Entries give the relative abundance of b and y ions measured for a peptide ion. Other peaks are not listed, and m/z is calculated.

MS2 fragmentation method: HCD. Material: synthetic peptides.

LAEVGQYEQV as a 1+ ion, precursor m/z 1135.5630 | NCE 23
314.171=8 "b3", 538.251=18 "y4", 598.320=48 "b6", 666.309=12 "y5", 723.331=36 "y6", 761.383=65 "b7", 822.399=33 "y7", 890.425=100 "b8"
951.442=27 "y8", 1018.484=92 "b9"

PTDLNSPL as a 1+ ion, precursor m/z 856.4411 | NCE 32
199.108=13 "b2", 229.155=46 "y2", 314.135=100 "b3", 316.187=11 "y3", 427.219=36 "b4", 541.262=28 "b5", 628.294=41 "b6", 725.346=3 "b7"

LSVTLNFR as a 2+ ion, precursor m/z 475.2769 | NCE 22
175.119=2 "y1", 201.123=53 "b2", 300.192=4 "b3", 322.187=4 "y2", 325.685=2 "y5^2", 375.219=31 "y6^2", 401.239=9 "b4", 418.735=4 "y7^2"
436.230=20 "y3", 514.324=2 "b5", 549.314=34 "y4", 650.362=100 "y5", 749.430=79 "y6", 836.462=50 "y7"

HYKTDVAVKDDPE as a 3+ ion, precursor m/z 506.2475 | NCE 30
148.060=7 "y1", 245.113=100 "y2", 265.640=2 "b4^2", 301.130=25 "b2", 302.135=3 "y5^2", 323.153=48 "b5^2", 360.140=4 "y3", 372.687=28 "b6^2"
408.206=10 "b7^2", 429.224=6 "b3", 457.740=14 "b8^2", 494.235=8 "y9^2", 521.788=4 "b9^2", 530.272=8 "b4", 579.301=22 "b10^2", 603.262=22 "y5"
608.806=3 "y11^2", 636.815=80 "b11^2", 645.299=17 "b5", 685.341=10 "b12^2", 690.338=4 "y12^2", 702.330=31 "y6", 744.367=8 "b6", 773.368=36 "y7"
815.405=9 "b7", 872.436=7 "y8", 914.473=13 "b8"

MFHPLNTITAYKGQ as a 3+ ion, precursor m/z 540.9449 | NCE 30
147.076=22 "y1", 204.098=3 "y2", 279.116=2 "b2", 283.650=2 "y5^2", 332.193=28 "y3", 334.174=6 "y6^2", 370.681=3 "b6^2", 416.175=26 "b3"
421.205=13 "b7^2", 495.256=41 "y4", 513.228=2 "b4", 528.271=4 "b9^2", 566.293=27 "y5", 626.312=7 "b5", 667.341=100 "y6", 740.355=17 "b6"
780.425=2 "y7", 841.403=51 "b7", 881.473=2 "y8", 954.487=3 "b8"

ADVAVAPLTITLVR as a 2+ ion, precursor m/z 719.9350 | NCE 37
175.119=14 "y1", 187.071=8 "b2", 274.187=2 "y2", 286.140=71 "b3", 357.177=48 "b4", 387.271=3 "y3", 456.245=8 "b5", 456.797=3 "y8^2"
488.319=5 "y4", 601.403=5 "y5", 702.451=10 "y6", 815.535=5 "y7", 912.588=100 "y8", 983.625=65 "y9", 1082.693=23 "y10", 1153.730=11 "y11"

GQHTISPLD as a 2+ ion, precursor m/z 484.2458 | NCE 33
134.045=23 "y1", 186.087=2 "b2", 247.129=13 "y2", 312.659=4 "b6^2", 323.146=13 "b3", 344.182=25 "y3", 361.185=100 "b7^2", 417.727=4 "b8^2"
424.194=21 "b4", 431.214=5 "y4", 537.278=11 "b5", 624.310=61 "b6", 721.363=6 "b7", 834.447=3 "b8"

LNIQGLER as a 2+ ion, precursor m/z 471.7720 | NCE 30
175.119=12 "y1", 228.134=100 "b2", 301.666=2 "y5^2", 304.162=7 "y2", 341.218=16 "b3", 358.208=6 "y6^2", 417.246=5 "y3", 474.267=99 "y4"
602.326=89 "y5", 715.410=95 "y6", 829.453=38 "y7"

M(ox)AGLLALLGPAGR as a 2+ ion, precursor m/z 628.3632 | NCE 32
175.119=4 "y1", 219.080=62 "b2", 232.140=4 "y2", 276.101=39 "b3", 389.185=34 "b4", 400.230=21 "y4", 457.252=84 "y5", 502.269=11 "b5"
570.336=54 "y6", 573.307=13 "b6", 683.420=48 "y7", 686.391=9 "b7", 754.457=100 "y8", 799.475=3 "b8", 867.541=77 "y9", 980.625=16 "y10"
1037.647=37 "y11", 1108.684=7 "y12"

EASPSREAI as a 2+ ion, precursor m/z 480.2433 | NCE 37
132.102=20 "y1", 201.087=20 "b2", 203.139=4 "y2", 288.119=1 "b3", 314.656=2 "b6^2", 336.687=43 "y6^2", 380.203=2 "y7^2", 488.283=8 "y4"
575.315=60 "y5", 628.305=8 "b6", 672.367=100 "y6", 757.348=1 "b7", 759.400=45 "y7", 828.385=2 "b8", 830.437=8 "y8"

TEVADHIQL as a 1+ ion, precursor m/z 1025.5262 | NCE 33
231.098=10 "b2", 260.160=2 "y2", 330.166=7 "b3", 373.245=2 "y3", 401.203=4 "b4", 510.303=16 "y4", 516.230=12 "b5", 653.289=100 "b6"
696.367=6 "y6", 766.373=47 "b7", 795.436=4 "y7", 894.432=21 "b8"

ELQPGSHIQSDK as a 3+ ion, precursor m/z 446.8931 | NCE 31
147.113=26 "y1", 239.119=2 "y4^2", 243.134=5 "b2", 262.140=7 "y2", 349.172=13 "y3", 364.190=10 "y6^2", 407.706=8 "y7^2", 436.217=24 "y8^2"
477.230=14 "y4", 484.743=100 "y9^2", 590.314=13 "y5", 727.373=8 "y6", 814.405=7 "y7", 871.427=19 "y8"

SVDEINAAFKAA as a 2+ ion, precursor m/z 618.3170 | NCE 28
161.092=20 "y2", 187.108=73 "b2", 289.187=41 "y3", 302.135=34 "b3", 403.232=1 "y8^2", 431.177=50 "b4", 436.255=26 "y4", 507.293=23 "y5"
525.267=2 "y10^2", 538.275=4 "b10^2", 544.261=11 "b5", 573.793=3 "b11^2", 578.330=18 "y6", 658.304=3 "b6", 692.373=63 "y7", 729.341=6 "b7"
800.378=6 "b8", 805.457=32 "y8", 934.499=17 "y9", 947.447=6 "b9", 1049.526=100 "y10", 1075.542=1 "b10", 1146.579=1 "b11"

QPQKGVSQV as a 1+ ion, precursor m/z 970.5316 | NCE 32
226.119=17 "b2", 354.177=29 "b3", 482.272=17 "b4", 617.362=100 "y6", 638.362=18 "b6", 725.394=20 "b7", 745.420=45 "y7", 842.473=37 "y8"
853.453=28 "b8"